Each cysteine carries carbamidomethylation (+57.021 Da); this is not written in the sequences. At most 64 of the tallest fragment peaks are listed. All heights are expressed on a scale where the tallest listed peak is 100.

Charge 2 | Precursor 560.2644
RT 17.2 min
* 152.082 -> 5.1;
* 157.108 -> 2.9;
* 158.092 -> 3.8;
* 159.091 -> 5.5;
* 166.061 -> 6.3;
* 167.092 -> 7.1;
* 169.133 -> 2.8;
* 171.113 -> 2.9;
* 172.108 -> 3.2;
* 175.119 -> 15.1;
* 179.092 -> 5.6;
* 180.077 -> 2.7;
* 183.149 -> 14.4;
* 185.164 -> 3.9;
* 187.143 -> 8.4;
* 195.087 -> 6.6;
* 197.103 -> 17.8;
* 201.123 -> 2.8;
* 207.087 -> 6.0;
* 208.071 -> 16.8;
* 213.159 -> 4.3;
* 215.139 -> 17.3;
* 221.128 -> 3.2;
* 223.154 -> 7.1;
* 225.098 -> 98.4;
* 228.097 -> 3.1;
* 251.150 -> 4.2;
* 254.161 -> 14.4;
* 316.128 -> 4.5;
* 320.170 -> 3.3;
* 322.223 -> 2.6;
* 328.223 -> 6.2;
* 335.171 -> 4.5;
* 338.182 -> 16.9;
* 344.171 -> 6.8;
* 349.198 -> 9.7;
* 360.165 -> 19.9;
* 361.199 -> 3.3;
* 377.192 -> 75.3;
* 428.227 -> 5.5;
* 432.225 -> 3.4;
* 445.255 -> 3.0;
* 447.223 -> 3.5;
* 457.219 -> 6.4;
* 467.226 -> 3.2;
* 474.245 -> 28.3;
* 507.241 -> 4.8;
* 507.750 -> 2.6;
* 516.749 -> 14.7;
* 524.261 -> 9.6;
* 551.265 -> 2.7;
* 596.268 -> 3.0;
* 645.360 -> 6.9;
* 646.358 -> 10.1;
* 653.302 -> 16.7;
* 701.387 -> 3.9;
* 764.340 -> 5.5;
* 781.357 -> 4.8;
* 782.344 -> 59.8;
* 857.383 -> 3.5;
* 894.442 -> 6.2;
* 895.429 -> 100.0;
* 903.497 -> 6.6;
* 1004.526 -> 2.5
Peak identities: 175.119 -> y1 | 361.199 -> y2 | 524.261 -> y3 | 653.302 -> y4 | 782.344 -> y5 | 895.429 -> y6 | 516.749 -> y7++ | 225.098 -> b2 | 338.182 -> b3 | 467.226 -> b4 | 596.268 -> b5 | 157.108 -> y1-H2O | 158.092 -> y1-NH3 | 344.171 -> y2-NH3 | 764.340 -> y5-H2O | 207.087 -> b2-H2O | 320.170 -> b3-H2O | 197.103 -> a2 | 551.265 -> parent-H2O++ | 223.154 -> int HI-CO | 251.150 -> int HI | 159.091 -> W immonium
ID: SHIQ(+0.98)EYWR - very high
PTMs: deamidation on Q4; Calculated monoisotopic mass: 1118.5145 Da; Error: -0.2 ppm; Residues the ladder does not order: none

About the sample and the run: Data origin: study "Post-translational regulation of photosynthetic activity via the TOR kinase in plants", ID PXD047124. This sample is of Nicotiana benthamiana origin. The proteins underwent trypsin digestion. Acquisition details: instrument Q Exactive, fragmentation HCD.